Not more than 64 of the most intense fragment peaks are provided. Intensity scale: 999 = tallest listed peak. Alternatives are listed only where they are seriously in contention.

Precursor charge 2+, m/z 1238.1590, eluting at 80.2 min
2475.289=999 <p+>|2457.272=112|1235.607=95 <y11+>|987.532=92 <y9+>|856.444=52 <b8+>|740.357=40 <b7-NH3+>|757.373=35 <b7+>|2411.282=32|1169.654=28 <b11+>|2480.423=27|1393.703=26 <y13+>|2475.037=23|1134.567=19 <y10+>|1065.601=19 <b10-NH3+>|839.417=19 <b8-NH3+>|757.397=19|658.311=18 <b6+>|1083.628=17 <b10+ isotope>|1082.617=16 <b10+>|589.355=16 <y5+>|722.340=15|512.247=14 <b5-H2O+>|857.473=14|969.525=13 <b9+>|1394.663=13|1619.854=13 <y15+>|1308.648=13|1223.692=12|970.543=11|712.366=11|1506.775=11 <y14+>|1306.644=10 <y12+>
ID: LNSNTQVVLLSATM[Oxidation]PSDVLEVTK
P(correct): 90%
Modified residues: oxidation on M14
Chemical formula: C106H183N27O38S
Calculated mass: 2474.2938 Da
Precursor error: +3.9 ppm
Explained intensity: 84%
Backbone bonds with an ion: 10 of 22
Order not shown by the fragments: L1-Q6, P15-V18, L19-K23

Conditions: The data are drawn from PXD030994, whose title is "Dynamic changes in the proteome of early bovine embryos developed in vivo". Material from Bos taurus was analysed. Enzymatic digestion was performed using trypsin. Which instrument? timsTOF Pro.